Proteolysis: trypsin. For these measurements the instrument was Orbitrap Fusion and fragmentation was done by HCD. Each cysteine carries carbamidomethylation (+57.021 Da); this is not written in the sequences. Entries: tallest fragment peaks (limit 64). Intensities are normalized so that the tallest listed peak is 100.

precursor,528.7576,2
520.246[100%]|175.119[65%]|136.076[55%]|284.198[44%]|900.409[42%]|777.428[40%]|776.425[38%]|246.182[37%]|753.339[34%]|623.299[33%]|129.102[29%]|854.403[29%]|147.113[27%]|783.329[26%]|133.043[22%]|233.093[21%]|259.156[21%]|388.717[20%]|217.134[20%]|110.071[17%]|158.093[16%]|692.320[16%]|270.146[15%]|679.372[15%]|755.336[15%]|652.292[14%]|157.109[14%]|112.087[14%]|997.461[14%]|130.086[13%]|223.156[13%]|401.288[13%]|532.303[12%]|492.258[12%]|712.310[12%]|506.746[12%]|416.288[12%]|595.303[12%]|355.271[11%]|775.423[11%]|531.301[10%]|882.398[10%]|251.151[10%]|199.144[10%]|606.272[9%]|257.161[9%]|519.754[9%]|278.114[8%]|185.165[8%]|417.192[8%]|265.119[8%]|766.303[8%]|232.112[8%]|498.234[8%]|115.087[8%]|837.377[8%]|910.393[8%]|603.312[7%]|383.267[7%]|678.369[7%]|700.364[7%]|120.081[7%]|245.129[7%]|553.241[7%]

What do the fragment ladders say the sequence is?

For the precursor at m/z 528.7576 in charge state 2+, the neutral mass is 1055.501 Da.

Reading from the C-terminal end, the y series starts at water plus a proton (19.018):
y1 175.119: +156.101 = R
y(n) 652.292: +477.173 = a gap (residues unknown)
y(n) 753.339: +101.047 = T
y(n) 900.409: +147.070 = F
The last y ion falls 156.10 short of MH+, which corresponds to R

The b ladder begins at 1.007 (a proton) and is read from the N-terminus:
b(n) 492.258: +491.251 = a gap (residues unknown)
b(n) 623.299: +131.041 = M
b(n) 783.329: +160.030 = C(+57.02)
b(n) 882.398: +99.069 = V
Whole peptide (MH+, less water) minus the last b ion: 156.10 = R

b 492.258 plus y 652.292 differs from the neutral mass plus two protons by 87.03 = S

Matched peptide: RFTSMCVR. Calculated mass: 1055.500 Da.

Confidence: confident
Annotated peaks: 112.087 immonium R-NH3, 120.081 immonium F, 133.043 immonium C(cam), 157.109 y1-H2O, 158.093 y1-NH3, 175.119 y1, 257.161 y2-NH3, 417.192 y3-NH3, 492.258 b4, 519.754 p-H2O++, 520.246 p-NH3++, 595.303 a5, 606.272 b5-NH3, 623.299 b5, 652.292 y5, 753.339 y6, 755.336 a6, 766.303 b6-NH3, 783.329 b6, 854.403 a7, 882.398 b7, 900.409 y7